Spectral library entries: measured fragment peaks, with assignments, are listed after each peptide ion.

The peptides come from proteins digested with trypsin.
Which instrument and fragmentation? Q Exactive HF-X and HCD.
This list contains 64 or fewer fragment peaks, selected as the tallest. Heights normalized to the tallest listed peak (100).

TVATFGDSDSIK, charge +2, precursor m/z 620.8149
101.073	5	?
110.073	5	?
115.607	1	?
120.083	7	immonium F
128.109	3	?
129.104	9	y1-H2O
130.088	2	y1-NH3
136.077	3	?
145.099	2	int AT-CO
147.115	6	y1
155.120	2	?
173.096	6	int AT
173.131	82	a2
175.121	4	?
183.115	2	b2-H2O
189.072	1	?
200.142	4	?
201.126	40	b2
221.131	3	?
228.137	4	?
248.164	1	?
254.154	2	b3-H2O
260.111	1	?
260.201	1	y2
261.163	2	?
272.163	9	b3
288.208	2	?
300.957	2	?
347.235	5	y3
355.201	4	b4-H2O
359.197	1	?
360.203	2	?
367.250	6	?
373.212	2	b4
375.210	2	?
434.712	3	y8^2
448.738	1	?
458.303	2	?
462.178	1	?
462.264	2	y4
475.263	2	?
480.190	9	?
490.172	3	?
508.186	11	?
511.751	5	y10-H2O^2
521.328	5	?
522.192	1	?
549.294	6	y5
575.376	2	?
592.310	2	?
592.401	100	?
593.280	4	?
602.350	3	?
603.361	8	?
611.816	2	p-H2O^2
614.309	1	?
637.362	2	?
664.322	3	y6
721.345	20	y7
797.394	2	?
868.416	18	y8
969.464	16	y9
1022.491	6	y10-H2O
1040.503	39	y10
Probability: 0.99

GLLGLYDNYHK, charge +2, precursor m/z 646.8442
110.073	10	immonium H
112.162	4	?
120.083	6	?
129.104	8	y1-H2O
130.088	7	y1-NH3
136.078	18	immonium Y
143.120	100	a2
147.115	18	y1
171.115	72	b2
173.095	6	?
173.131	5	?
175.121	8	?
185.167	16	?
211.184	5	?
213.163	10	?
216.101	4	?
228.137	18	?
239.178	22	?
249.165	4	?
266.165	12	y2-H2O
270.112	6	?
284.175	26	y2
284.203	17	b3
286.144	5	?
288.122	9	?
296.201	5	?
313.227	18	a4
341.223	35	b4
352.265	6	?
359.161	6	?
409.287	6	?
418.271	6	?
420.195	10	y6^2
426.313	19	a5
447.242	10	y3
454.307	5	b5
476.737	14	y7^2
505.247	25	y8^2
561.286	20	y4
561.791	30	y9^2
659.296	5	?
665.277	5	?
676.314	29	y5
680.311	10	?
693.270	6	?
711.278	5	?
793.395	14	?
821.370	4	y6-H2O
822.361	6	y6-NH3
839.379	88	y6
863.366	8	?
864.430	18	?
892.496	6	?
935.468	15	?
952.466	23	y7
965.481	5	?
966.483	6	?
991.478	8	y8-H2O
992.462	6	y8-NH3
1009.487	97	y8
1079.563	5	?
1080.582	6	?
1121.530	6	?
1122.571	26	y9
Probability: 0.99

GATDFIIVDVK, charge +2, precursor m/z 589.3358
101.073	46	a2
102.056	16	?
120.083	82	immonium F
129.068	51	b2
129.104	65	y1-H2O
130.088	42	y1-NH3
136.078	55	?
147.115	92	y1
157.136	36	?
163.089	22	?
171.079	19	?
172.074	37	?
173.131	50	?
174.058	34	?
185.131	32	?
187.147	55	?
197.131	18	?
199.074	20	?
199.183	25	?
201.090	29	?
201.126	43	?
215.142	17	?
217.085	35	?
230.116	25	b3
233.168	22	?
235.110	16	?
246.184	88	y2
249.163	16	?
260.201	19	?
261.162	18	?
276.176	22	?
277.158	17	?
285.159	25	?
300.932	19	?
303.183	16	?
322.191	17	?
327.132	19	b4-H2O
328.191	19	int IVD
348.197	21	?
361.213	41	y3
364.155	21	int TDF
460.284	48	y4
477.239	16	int TDFI
488.769	20	?
489.279	20	int DFII
556.834	28	?
573.369	100	y5
580.319	19	?
616.376	18	?
645.333	17	?
686.454	67	y6
717.447	20	?
718.445	30	?
760.365	28	?
806.464	19	?
833.525	71	y7
849.438	34	?
873.454	51	?
892.519	30	?
893.494	23	?
903.482	16	?
948.548	33	y8
986.536	29	?
1049.607	20	y9
Probability: 0.99